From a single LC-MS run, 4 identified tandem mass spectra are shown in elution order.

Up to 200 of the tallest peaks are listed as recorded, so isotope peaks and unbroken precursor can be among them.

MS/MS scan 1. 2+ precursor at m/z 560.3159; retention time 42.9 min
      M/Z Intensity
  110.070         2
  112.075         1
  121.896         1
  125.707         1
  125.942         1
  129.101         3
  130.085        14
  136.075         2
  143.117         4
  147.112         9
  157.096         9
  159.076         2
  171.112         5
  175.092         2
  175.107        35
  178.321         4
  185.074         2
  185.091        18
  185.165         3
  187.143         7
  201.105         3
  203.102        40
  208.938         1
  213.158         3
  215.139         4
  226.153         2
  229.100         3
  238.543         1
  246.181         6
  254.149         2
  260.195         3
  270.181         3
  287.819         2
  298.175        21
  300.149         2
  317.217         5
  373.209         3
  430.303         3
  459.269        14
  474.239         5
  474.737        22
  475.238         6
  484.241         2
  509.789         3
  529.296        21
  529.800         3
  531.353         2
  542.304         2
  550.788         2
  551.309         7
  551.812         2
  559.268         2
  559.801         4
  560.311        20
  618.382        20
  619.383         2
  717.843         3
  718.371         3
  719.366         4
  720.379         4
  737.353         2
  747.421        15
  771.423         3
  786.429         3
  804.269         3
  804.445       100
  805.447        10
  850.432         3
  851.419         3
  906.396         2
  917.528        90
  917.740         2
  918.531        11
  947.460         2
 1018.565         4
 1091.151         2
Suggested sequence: TTLGESTLAVK - very high, 99%
Elemental formula: C48H86N12O18
Calculated monoisotopic mass: 1118.6183 Da
Bond coverage: 10 of 10
Marked peaks:
ion	m/z
y(1)	147.11
y(2)	246.18
y(3)	317.22
y(4)	430.30
y(5)	531.35
y(6)	618.38
y(7)	747.42
y(8)	804.45
y(9)	917.53
y(9)++	459.27
y(10)	1018.57
y(10)++	509.79
b(2)	203.10
b(4)	373.21
y(1)-H2O	129.10
y(1)-NH3	130.09
y(8)-H2O	786.43
b(2)-H2O	185.09
b(3)-H2O	298.18
b(5)-H2O	484.24
a(2)	175.11
p-H2O++	551.31
p++	560.31
LG-CO internal	143.12
LG internal	171.11
TL-CO internal	187.14
TL internal	215.14
p-H2O++ isotope	551.81
y(6) isotope	619.38
y(8) isotope	805.45
y(9) isotope	918.53

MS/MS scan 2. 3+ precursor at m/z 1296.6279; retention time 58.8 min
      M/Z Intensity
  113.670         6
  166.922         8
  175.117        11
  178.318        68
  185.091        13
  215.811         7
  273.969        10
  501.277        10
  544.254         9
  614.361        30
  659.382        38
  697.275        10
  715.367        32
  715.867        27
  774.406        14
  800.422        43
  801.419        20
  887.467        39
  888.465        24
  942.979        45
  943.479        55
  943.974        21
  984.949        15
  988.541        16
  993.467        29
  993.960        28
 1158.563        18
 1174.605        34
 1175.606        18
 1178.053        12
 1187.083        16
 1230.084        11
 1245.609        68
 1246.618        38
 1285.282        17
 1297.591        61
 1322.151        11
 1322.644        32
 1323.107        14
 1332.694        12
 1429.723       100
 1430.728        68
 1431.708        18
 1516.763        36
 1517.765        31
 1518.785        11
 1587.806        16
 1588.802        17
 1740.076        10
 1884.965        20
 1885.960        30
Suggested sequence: TRTAAIADSPSSSPGDSEATTPSLASPSAGETLDAQTIAR - high, 90%
Elemental formula: C159H263N47O66
Calculated monoisotopic mass: 3886.8668 Da
Bond coverage: 16 of 39
Marked peaks:
ion	m/z
y(1)	175.12
y(6)	659.38
y(7)	774.41
y(9)	988.54
y(11)	1174.61
y(13)	1332.69
y(14)	1429.72
y(14)++	715.37
y(15)	1516.76
y(16)	1587.81
y(19)	1884.97
y(19)++	942.98
y(27)++	1322.15
b(5)	501.28
b(6)	614.36
b(8)	800.42
b(9)	887.47
b(12)	1158.56
b(13)	1245.61
b(26)++	1230.08
b(21)-H2O++	993.47
b(25)-NH3++	1178.05
SP internal	185.09
y(14)++ isotope	715.87
b(8) isotope	801.42
b(9) isotope	888.47
y(19)++ isotope	943.48
y(19)++ 2nd isotope	943.97
b(21)-H2O++ isotope	993.96
y(11) isotope	1175.61
b(13) isotope	1246.62
y(27)++ isotope	1322.64
y(14) isotope	1430.73
y(15) isotope	1517.77
y(16) isotope	1588.80
y(19) isotope	1885.96

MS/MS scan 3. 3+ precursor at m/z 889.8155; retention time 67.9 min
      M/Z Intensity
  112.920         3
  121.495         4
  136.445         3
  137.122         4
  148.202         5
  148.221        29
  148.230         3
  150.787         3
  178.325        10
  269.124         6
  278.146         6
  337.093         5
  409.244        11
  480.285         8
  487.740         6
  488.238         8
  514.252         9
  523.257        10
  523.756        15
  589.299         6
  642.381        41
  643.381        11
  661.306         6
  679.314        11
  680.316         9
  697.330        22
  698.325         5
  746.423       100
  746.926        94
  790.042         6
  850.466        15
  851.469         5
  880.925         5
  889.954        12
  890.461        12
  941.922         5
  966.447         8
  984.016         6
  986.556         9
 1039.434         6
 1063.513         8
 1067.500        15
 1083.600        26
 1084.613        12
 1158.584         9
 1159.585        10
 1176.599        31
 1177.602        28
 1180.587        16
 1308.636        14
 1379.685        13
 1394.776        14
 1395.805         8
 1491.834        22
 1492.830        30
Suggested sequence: QHSTATAPPTALPPITPSSAVPPSLTK - high, 90%
Elemental formula: C119H195N31O38
Calculated monoisotopic mass: 2666.4279 Da
Bond coverage: 7 of 26
Marked peaks:
ion	m/z
y(6)	642.38
y(10)	986.56
y(11)	1083.60
y(14)	1394.78
y(15)	1491.83
y(15)++	746.42
b(7)	697.33
b(11)	1063.51
b(12)	1176.60
b(7)-H2O	679.31
b(10)-H2O++	487.74
b(11)-H2O++	523.26
b(11)-NH3++	523.76
b(12)-H2O	1158.58
b(12)-NH3	1159.59
PPIT internal	409.24
y(6) isotope	643.38
b(7)-H2O isotope	680.32
y(15)++ isotope	746.93
y(11) isotope	1084.61
b(12) isotope	1177.60
y(15) isotope	1492.83

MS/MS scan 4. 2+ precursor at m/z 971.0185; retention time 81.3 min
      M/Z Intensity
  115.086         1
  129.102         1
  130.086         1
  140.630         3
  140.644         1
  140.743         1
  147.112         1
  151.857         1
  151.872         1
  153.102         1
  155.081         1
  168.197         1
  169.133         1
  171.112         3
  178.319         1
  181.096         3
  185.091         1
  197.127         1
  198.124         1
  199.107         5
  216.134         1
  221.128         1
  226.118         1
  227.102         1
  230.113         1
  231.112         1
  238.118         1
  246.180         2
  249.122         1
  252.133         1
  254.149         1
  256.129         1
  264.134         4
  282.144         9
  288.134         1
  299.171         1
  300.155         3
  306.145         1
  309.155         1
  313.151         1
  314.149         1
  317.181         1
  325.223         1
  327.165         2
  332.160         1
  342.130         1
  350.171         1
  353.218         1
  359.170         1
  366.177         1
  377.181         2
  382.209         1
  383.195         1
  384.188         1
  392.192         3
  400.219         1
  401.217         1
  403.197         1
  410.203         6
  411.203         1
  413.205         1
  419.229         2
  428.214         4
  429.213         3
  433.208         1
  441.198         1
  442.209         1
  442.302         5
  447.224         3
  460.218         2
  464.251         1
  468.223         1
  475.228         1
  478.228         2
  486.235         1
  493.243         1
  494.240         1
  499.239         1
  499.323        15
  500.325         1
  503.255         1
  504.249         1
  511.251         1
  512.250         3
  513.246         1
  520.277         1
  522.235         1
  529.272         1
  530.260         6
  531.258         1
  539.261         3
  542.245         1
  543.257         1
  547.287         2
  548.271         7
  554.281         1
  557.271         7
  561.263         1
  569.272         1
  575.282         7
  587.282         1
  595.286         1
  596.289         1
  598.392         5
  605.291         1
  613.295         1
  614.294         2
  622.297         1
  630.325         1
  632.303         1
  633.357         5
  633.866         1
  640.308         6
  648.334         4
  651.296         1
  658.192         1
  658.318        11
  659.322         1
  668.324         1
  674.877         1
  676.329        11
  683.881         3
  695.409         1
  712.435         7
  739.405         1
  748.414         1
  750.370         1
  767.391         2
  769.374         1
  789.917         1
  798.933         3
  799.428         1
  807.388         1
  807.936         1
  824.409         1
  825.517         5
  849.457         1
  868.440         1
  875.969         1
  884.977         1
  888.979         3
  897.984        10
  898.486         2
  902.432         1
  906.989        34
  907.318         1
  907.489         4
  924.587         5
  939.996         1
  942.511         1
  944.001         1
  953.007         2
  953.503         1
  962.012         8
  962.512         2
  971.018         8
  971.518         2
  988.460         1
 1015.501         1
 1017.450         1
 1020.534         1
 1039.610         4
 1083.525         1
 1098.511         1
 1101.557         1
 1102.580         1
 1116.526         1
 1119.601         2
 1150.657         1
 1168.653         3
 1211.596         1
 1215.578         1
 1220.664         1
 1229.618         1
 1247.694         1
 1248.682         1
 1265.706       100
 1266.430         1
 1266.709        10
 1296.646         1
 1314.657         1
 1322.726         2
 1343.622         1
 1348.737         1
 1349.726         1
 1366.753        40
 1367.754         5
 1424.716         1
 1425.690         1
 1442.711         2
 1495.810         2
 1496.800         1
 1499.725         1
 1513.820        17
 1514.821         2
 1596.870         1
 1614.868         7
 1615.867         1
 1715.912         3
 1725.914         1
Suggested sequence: GAPTTFTPEDVLNVGPVVK - very high, 99%
Elemental formula: C88H141N21O28
Calculated monoisotopic mass: 1940.0255 Da
Bond coverage: 17 of 18
Marked peaks:
ion	m/z
y(1)	147.11
y(2)	246.18
y(4)	442.30
y(5)	499.32
y(6)	598.39
y(7)	712.44
y(8)	825.52
y(9)	924.59
y(10)	1039.61
y(11)	1168.65
y(12)	1265.71
y(12)++	633.36
y(13)	1366.75
y(13)++	683.88
y(14)	1513.82
y(15)	1614.87
y(15)++	807.94
y(16)	1715.91
y(17)++	906.99
y(18)++	942.51
b(3)	226.12
b(4)	327.17
b(5)	428.21
b(6)	575.28
b(7)	676.33
b(9)	902.43
b(10)	1017.45
b(11)	1116.53
b(14)	1442.71
b(15)	1499.73
y(1)-H2O	129.10
y(1)-NH3	130.09
y(7)-NH3	695.41
y(12)-H2O	1247.69
y(12)-NH3	1248.68
y(13)-H2O	1348.74
y(13)-NH3	1349.73
y(13)-H2O++	674.88
y(14)-H2O	1495.81
y(14)-H2O++	748.41
y(15)-H2O	1596.87
y(15)-H2O++	798.93
y(16)-H2O++	849.46
y(17)-H2O++	897.98
b(4)-H2O	309.16
b(5)-H2O	410.20
b(6)-H2O	557.27
b(7)-H2O	658.32
b(11)-H2O	1098.51
b(12)-H2O	1211.60
b(14)-NH3	1425.69
a(3)	198.12
a(4)	299.17
a(5)	400.22
a(6)	547.29
a(7)	648.33
p-H2O++	962.01
p++	971.02
GP internal	155.08
PV-CO internal	169.13
PT-CO internal	171.11
PT-H2O internal	181.10
PV internal	197.13
PT internal	199.11
TF-CO internal	221.13
PE internal	227.10
TF-H2O internal	231.11
TF internal	249.12
VGP internal	254.15
PTT-H2O internal	282.14
PTT internal	300.16
TTF-H2O internal	332.16
PED internal	342.13
TTF internal	350.17
VGPV internal	353.22
PEDV internal	441.20
PTTF internal	447.22
PTTFT internal	548.27
PEDVL internal	554.28
PEDVLN internal	668.32
b(5)-H2O isotope	411.20
y(5) isotope	500.33
b(7)-H2O isotope	659.32
y(15)-H2O++ isotope	799.43
y(17)-H2O++ isotope	898.49
y(17)++ isotope	907.49
p-H2O++ isotope	962.51
p++ isotope	971.52
y(12) isotope	1266.71
y(13) isotope	1367.75
y(14) isotope	1514.82
y(15) isotope	1615.87

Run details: Organisms in this study: Yarrowia lipolytica and Rhodotorula toruloides. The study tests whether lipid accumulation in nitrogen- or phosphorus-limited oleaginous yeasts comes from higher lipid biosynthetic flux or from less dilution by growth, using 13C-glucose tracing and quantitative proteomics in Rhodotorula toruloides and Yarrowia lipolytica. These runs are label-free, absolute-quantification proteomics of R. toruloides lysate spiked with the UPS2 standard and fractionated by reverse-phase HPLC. The proteins had been digested by trypsin. Dissociation method: HCD.